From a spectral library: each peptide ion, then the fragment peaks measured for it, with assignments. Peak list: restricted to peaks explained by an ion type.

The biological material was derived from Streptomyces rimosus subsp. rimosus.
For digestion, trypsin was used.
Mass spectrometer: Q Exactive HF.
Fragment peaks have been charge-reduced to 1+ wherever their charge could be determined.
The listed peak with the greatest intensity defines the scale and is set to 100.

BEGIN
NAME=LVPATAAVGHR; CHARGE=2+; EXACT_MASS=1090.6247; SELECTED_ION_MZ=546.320
m/z Height assignment
86.097 31 immonium L/I
110.072 57 immonium H
112.087 5 immonium R-NH3
141.103 21 internal PA-CO
158.093 7 y1-NH3
169.097 32 internal PA
175.119 49 y1
185.165 26 a2
213.160 6 b2
228.135 4 internal AVG
270.145 11 internal PAT
347.196 3 y7-H2O 2+
369.199 11 y3
412.220 4 internal PATAA
468.268 8 y4
539.307 17 y5
610.343 19 y6
711.389 50 y7
764.415 8 y8-H2O
782.429 22 y8
879.481 100 y9
END
Estimated confidence: firm, 99%

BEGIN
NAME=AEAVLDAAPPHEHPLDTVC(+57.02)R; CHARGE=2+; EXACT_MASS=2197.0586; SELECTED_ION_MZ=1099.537
m/z Height assignment
175.119 2 y1
201.088 3 b2
272.125 7 b3
335.150 1 y2
343.199 2 a4
371.191 4 b4
461.212 2 internal PPHE
535.267 10 y4
598.276 2 internal PPHEH
670.340 3 b7
741.382 2 b8
860.433 13 y7
997.492 11 y8
1126.535 3 y9
1201.588 3 b12
1263.594 9 y10
1338.651 3 b13
1360.647 11 y11
1440.668 2 y12-NH3
1457.700 100 y12
1528.733 9 y13
1599.779 8 y14
1663.806 3 b16
1714.803 5 y15
1827.874 3 y16
2198.075 57 p
END
Estimated confidence: firm, 99%

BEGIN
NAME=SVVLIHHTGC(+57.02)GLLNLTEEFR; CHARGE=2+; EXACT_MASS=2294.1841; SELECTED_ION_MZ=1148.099
m/z Height assignment
175.119 7 y1
187.108 5 b2
286.177 21 b3
322.187 6 y2
371.266 2 a4
381.251 2 b4-H2O
399.261 19 b4
451.232 3 y3
494.338 3 b5-H2O
512.347 5 b5
621.410 4 a6
649.407 9 b6
681.320 3 y5
786.461 6 b7
794.416 2 y6
883.931 3 y15-NH3 2+
887.513 3 b8
892.442 4 y15 2+
908.445 4 y7
940.466 2 y16-NH3 2+
1021.537 3 y8
1104.565 1 b10
1191.627 3 y10
1351.692 1 y11
1408.690 22 y12
1492.736 2 y13-NH3
1509.736 34 y13
1629.794 5 y14-NH3
1783.879 5 y15
1896.934 6 y16
2295.196 100 p
END
Estimated confidence: firm, 99%

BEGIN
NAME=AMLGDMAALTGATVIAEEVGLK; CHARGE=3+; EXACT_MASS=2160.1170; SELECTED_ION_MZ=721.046
m/z Height assignment
157.134 4 internal AL-CO
173.129 8 internal TV-CO
175.090 37 a2
185.129 5 internal AL
201.087 4 internal AE
201.124 6 internal TV
203.085 39 b2
212.103 7 internal TGA-H2O
230.114 4 internal TGA
259.094 4 internal EE
260.197 5 y2
274.123 5 internal MAA
286.141 10 internal LGD
316.170 6 b3
317.219 25 y3
330.129 5 internal AEE
375.134 5 internal GDMA
416.287 23 y4
417.179 5 internal MLGD
488.216 9 b5
545.332 15 y5
619.258 5 b6
656.364 4 y6-H2O
674.373 33 y6
690.295 9 b7
727.398 4 y7-H2O
745.410 85 y7
761.332 19 b8
858.494 100 y8
874.416 11 b9
957.451 4 b10-H2O
957.572 24 y9
975.465 6 b10
1014.473 9 b11-H2O
1032.486 4 b11
1058.612 20 y10
1103.527 4 b12
1129.650 5 y11
1168.669 7 y12-H2O
1186.678 15 y12
1269.707 9 y13-H2O
1285.625 3 b14-H2O
1287.717 12 y13
1382.795 4 y14-H2O
1400.806 4 y14
END
Estimated confidence: firm, 99%